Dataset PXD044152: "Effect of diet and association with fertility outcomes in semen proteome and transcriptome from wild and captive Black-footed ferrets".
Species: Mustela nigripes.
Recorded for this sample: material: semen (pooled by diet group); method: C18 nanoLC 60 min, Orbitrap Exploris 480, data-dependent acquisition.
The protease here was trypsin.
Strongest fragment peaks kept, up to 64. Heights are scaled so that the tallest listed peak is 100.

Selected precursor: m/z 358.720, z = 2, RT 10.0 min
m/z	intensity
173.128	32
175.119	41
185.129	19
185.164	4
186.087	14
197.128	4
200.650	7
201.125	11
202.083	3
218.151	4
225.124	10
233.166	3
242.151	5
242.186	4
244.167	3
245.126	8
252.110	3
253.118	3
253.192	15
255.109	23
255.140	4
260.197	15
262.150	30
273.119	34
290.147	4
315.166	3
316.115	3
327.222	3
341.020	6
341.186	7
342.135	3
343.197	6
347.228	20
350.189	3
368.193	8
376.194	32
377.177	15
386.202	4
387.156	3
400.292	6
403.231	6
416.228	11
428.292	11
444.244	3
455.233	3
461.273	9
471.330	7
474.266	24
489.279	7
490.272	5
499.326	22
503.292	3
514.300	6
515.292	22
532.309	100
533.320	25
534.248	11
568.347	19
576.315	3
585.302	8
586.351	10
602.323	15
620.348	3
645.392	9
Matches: {"AIANSLK": 0.98}
Chemical formula: C31H57N9O10
Intensity explained: 32%
Backbone bonds with an ion: 5 of 6
Residues the ladder does not order: L6-K7
Interpreted peaks:
ion	m/z
b2	185.129
y2-H2O	242.186
internal-ANS-H2O	255.109
y2	260.197
internal-ANS	273.119
internal-NSL	315.166
y3	347.228
internal-IANS	386.202
y4-NH3	444.244
y4	461.273
y5-H2O	514.300
y5	532.309
y6	645.392